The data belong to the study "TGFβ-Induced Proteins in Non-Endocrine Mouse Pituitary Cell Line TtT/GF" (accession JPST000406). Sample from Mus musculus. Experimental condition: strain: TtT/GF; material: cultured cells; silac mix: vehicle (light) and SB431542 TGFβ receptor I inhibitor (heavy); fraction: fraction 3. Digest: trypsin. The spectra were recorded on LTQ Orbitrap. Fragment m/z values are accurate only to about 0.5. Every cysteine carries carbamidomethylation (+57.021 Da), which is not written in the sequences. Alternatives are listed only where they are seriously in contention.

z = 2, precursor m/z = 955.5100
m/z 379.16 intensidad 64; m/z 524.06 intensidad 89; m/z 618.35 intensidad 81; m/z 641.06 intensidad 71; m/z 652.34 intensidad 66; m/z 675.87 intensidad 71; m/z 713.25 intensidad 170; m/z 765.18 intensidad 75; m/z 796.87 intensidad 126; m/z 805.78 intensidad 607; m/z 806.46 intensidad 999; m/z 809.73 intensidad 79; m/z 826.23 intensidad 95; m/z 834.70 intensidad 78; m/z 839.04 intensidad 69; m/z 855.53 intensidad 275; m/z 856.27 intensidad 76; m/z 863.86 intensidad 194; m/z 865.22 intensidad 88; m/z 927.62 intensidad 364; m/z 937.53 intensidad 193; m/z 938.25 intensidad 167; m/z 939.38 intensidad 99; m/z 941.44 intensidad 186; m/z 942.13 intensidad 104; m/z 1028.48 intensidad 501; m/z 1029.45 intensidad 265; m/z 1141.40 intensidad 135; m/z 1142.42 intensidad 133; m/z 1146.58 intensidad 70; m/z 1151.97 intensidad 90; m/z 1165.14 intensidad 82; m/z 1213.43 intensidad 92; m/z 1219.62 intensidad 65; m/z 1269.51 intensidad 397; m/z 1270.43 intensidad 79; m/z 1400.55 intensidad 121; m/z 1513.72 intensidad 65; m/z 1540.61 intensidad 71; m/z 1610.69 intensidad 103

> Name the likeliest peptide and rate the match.
1. VTVPLMGAISDLCEALSK(+6), 0.99

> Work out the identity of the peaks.
b4-H2O = 379.16 | y6 = 713.25 | y15-H2O++ = 796.87 | y15++ = 805.78 | y7 = 826.23 | y16++ = 855.53 | y8 = 941.44 | y9 = 1028.48 | y9 M+1 = 1029.45 | y10 = 1141.40 | y12 = 1269.51 | y12 M+1 = 1270.43 | y13 = 1400.55 | y14 = 1513.72 | b15-NH3 = 1540.61 | y15 = 1610.69